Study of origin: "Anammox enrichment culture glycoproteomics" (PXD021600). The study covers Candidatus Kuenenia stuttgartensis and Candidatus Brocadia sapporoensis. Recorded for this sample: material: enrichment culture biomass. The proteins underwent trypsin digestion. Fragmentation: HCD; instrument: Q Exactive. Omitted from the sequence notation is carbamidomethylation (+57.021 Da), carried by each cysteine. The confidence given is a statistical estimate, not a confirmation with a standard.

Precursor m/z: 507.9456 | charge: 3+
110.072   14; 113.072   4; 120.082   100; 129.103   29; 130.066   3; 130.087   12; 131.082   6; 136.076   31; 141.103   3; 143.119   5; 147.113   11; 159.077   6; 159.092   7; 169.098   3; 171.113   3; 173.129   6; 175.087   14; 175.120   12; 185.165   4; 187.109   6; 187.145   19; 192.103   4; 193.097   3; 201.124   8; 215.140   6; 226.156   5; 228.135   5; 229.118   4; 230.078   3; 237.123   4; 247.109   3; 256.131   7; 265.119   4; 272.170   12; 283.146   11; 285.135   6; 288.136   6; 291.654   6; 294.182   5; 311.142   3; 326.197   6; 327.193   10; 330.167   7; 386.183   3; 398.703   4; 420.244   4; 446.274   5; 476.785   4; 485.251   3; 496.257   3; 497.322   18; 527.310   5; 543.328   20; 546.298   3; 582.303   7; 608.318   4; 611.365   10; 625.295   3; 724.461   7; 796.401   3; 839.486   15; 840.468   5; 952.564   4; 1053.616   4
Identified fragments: y1 +R at 175.120, y2 +P at 272.170, y4 +PK at 497.322, y5 +N at 611.365, y7(2+) +DL at 420.244, y8 +I at 952.564, y8(2+) at 476.785, y9 +T at 1053.616, y9(2+) at 527.310, b2 +GT at 159.077, b3-H2O at 288.136, a2 at 131.082, internal TI-CO at 187.145, internal ID-CO at 201.124, internal TI at 215.140, internal PK at 226.156, internal LN at 228.135, internal ID at 229.118, internal YT-CO at 237.123, internal YT-H2O at 247.109, internal YT at 265.119, internal FY-CO at 283.146, internal FY at 311.142, internal TID at 330.167, immonium F at 120.082, immonium Y at 136.076
Top candidate: GTFYTIDLNPKPR
Estimated probability: 90%
Backbone bonds with an ion: 8 of 12; Observed mass: 1520.815 Da
Probably co-isolated: FHTVMQSFPASIR, charge 3, m/z 507.60; its peaks: b2 at 285.135, b3 at 386.183, y4 at 446.274, b4 at 485.251, y5 at 543.328